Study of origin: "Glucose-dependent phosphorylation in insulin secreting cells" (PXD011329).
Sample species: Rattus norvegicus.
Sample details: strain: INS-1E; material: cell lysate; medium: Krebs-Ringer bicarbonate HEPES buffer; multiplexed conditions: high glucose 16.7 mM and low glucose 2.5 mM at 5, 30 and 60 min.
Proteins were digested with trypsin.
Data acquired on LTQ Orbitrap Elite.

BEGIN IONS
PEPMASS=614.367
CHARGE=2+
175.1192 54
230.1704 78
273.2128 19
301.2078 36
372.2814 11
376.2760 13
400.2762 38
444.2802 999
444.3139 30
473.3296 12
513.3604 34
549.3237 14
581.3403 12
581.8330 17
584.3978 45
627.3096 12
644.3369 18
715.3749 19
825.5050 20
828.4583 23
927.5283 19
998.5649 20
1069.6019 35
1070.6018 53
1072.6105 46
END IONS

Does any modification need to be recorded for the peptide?
Yes, the following: a TMT 6/10/11-plex tag on the N-terminus.

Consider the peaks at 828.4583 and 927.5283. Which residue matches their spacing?
The interval measures 99.0700 and matches valine (V), residue mass 99.0684.

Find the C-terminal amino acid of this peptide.
Arginine, symbol R.

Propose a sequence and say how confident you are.
[+229.1629]-AVIAPSGVER
Certainty: 99%

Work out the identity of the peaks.
175.1192: y1 | 230.1704: whole tag | 273.2128: a1 | 301.2078: b1 | 372.2814: a2 | 400.2762: b2 | 513.3604: b3 | 584.3978: b4 | 627.3096: y6-NH3 | 644.3369: y6 | 715.3749: y7 | 825.5050: b7 | 828.4583: y8 | 927.5283: y9

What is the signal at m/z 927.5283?
mz=927.5283; ion=y9; description=the last 9 residues (VIAPSGVER), charge 1+

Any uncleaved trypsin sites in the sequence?
None.

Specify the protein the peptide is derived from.
NADH dehydrogenase [ubiquinone] 1 beta subcomplex subunit 11, mitochondrial (Ndufb11, A6JZT7), residues 34 to 43.

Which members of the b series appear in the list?
b1, b2, b3, b4 and b7.